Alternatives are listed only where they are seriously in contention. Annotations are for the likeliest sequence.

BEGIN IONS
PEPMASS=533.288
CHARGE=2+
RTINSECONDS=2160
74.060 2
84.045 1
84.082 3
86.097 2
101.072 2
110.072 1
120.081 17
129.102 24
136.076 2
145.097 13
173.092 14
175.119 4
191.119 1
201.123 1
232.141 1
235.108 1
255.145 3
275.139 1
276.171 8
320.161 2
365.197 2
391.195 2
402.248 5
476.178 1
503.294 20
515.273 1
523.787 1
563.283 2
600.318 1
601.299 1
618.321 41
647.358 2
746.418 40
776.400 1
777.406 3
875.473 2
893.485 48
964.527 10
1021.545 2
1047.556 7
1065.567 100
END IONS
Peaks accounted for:
y1 +R 175.119
y2 +G 232.141
y4 +GL 402.248
y5 +T 503.294
y6 +D 618.321
y7 +K 746.418
y8 +F 893.485
y9 +A 964.527
b2 +TA 173.092
b3 +F 320.161
b5 +KD 563.283
y6-17 601.299
y7-17^2 365.197
y8-18 875.473
a1 74.060
a2 145.097
precursor 1065.567
internal-FK 276.171
internal-FKD 391.195
K-17 immonium 84.082
L/I immonium 86.097
F immonium 120.081
Matches:
1. TAFKDTGLGR [0.99]
Molecular formula: C46H76N14O15; Calculated mass: 1064.5615 Da; Explained intensity: 85%; Bonds covered: 8 of 9; Species: Homo sapiens

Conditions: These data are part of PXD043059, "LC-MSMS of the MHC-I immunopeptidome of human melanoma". Material from Homo sapiens was analysed. Sample conditions: extract: MHC class I immunoprecipitated peptides. The peptides were not produced by a protease digestion step. Spectra were acquired on orbitrap.